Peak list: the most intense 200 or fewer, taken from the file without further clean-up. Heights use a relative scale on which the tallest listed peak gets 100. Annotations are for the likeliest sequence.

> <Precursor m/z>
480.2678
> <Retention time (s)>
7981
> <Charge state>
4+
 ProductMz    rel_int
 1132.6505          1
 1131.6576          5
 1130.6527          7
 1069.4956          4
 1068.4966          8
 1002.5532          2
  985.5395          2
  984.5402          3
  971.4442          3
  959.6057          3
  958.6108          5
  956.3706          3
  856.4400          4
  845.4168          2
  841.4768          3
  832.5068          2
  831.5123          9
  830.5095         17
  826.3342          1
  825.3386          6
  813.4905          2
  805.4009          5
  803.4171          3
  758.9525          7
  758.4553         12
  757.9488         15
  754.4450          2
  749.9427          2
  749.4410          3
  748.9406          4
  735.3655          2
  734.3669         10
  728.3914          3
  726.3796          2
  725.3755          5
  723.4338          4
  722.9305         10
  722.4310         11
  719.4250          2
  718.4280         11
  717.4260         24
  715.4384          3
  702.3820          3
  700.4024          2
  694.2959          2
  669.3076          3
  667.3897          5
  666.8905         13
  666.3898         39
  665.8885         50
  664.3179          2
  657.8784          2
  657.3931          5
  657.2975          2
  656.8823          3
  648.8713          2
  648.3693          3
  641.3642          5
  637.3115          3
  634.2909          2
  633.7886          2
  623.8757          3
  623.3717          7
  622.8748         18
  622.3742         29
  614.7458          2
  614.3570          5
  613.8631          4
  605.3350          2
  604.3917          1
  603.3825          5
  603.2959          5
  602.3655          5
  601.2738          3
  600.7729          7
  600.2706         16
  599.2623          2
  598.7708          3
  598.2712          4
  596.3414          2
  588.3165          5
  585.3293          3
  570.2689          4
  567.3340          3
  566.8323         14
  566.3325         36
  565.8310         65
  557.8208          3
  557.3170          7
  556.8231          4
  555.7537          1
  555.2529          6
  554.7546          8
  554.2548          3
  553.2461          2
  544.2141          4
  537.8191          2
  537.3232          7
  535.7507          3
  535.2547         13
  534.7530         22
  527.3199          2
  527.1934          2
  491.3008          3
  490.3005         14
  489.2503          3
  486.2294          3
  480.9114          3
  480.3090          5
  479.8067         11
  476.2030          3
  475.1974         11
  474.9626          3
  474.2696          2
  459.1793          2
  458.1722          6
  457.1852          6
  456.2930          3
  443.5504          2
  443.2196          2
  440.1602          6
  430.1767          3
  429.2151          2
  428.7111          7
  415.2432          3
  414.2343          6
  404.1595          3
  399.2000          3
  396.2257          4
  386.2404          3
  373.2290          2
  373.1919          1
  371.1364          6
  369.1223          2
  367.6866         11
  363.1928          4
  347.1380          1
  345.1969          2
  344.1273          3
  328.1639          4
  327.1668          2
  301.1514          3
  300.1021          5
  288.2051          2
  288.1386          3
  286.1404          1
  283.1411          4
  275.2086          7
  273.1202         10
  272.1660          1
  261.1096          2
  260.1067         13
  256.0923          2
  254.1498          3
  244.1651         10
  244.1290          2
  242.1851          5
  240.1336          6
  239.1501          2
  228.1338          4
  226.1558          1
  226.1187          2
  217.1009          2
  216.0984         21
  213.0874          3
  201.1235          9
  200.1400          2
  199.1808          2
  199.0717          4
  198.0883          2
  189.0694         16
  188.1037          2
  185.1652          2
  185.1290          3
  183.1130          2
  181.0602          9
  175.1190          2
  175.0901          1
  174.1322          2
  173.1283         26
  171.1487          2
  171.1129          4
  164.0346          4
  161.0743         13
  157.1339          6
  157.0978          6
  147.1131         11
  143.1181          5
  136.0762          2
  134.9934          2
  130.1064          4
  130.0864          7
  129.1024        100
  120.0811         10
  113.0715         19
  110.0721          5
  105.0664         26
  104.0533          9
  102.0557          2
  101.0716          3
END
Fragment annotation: y1 147.1131, y2 275.2086, y4 490.3005, y5 603.3825, y6 717.4260, y7 830.5095, y8 958.6108, y9^2+ 537.3232, y10 1130.6527, y10^2+ 565.8310, y11^2+ 622.3742, y12^2+ 665.8885, y13^2+ 722.4310, y14^2+ 757.9488, b2 216.0984, b3 273.1202, b4 404.1595, b5 475.1974, b9 845.4168, y1-H2O 129.1024, y1-NH3 130.0864, y3-NH3 386.2404, y6-NH3 700.4024, y7-NH3 813.4905, y10-H2O^2+ 556.8231, y10-NH3^2+ 557.3170, y11-NH3^2+ 613.8631, y12-H2O^2+ 656.8823, y14-H2O^2+ 748.9406, b2-H2O 198.0883, b2-NH3 199.0717, b3-NH3 256.0923, b5-H2O 457.1852, b5-NH3 458.1722, b6-H2O 570.2689, b7-H2O 657.2975, a2 188.1037, int(LG-CO) 143.1181, int(AL-CO) 157.1339, int(GM-CO) 161.0743, int(LG) 171.1129, int(LS-CO) 173.1283, int(LS-H2O) 183.1130, int(AL) 185.1290, int(GM) 189.0694, int(IN-CO) 200.1400, int(LS) 201.1235, int(IN) 228.1338, int(DK) 244.1290, int(GMA) 260.1067, int(LGD) 286.1404, int(GDK) 301.1514, int(GMAL) 373.1919, int(LGDK) 414.2343, immonium Q 101.0716, immonium M 104.0533, y1-H2O isotope 130.1064, int(LS-CO) isotope 174.1322, b2 isotope 217.1009, int(GMA) isotope 261.1096, b5-NH3 isotope 459.1793, b5 isotope 476.2030, y4 isotope 491.3008, y10-NH3^2+ isotope 557.8208, y10^2+ isotope 566.3325, y10^2+ 2nd isotope 566.8323, y10^2+ 3rd isotope 567.3340, y5 isotope 604.3917, y11^2+ isotope 622.8748, y11^2+ 2nd isotope 623.3717, y11^2+ 3rd isotope 623.8757, y12^2+ isotope 666.3898, y12^2+ 2nd isotope 666.8905, y12^2+ 3rd isotope 667.3897, y6 isotope 718.4280, y6 2nd isotope 719.4250, y13^2+ isotope 722.9305, y13^2+ 2nd isotope 723.4338, y14-H2O^2+ isotope 749.4410, y14-H2O^2+ 2nd isotope 749.9427, y14^2+ isotope 758.4553, y14^2+ 2nd isotope 758.9525, y7 isotope 831.5123, y8 isotope 959.6057, y10 isotope 1131.6576
Plausible peptides:
1) SQGMALSLGDKINLSQKK (0.99)
Modifications: none
Elemental formula: C81H144N24O27S
Precursor mass error: +3.5 ppm
Bond coverage: 15 of 17
Protein match: Coatomer subunit beta (COPB1, P53618)
Position in protein: 933-950
Organism: Homo sapiens
Stretches of unproven order: S1-Q2, S15-Q16
Another precursor seems to contribute: LKMPDMHVNMPK (3+), giving b2 242.1851, y2 244.1651, b3 373.2290, y4 489.2503, y5 588.3165, y6 725.3755, y8 971.4442, y9 1068.4966

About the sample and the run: The sample originates from Homo sapiens. Sample conditions: strain: HCC1937; material: cells; extract: HLA class I bound peptides (immunoprecipitation); method: Q Exactive. Tandem mass spectra were obtained by HCD.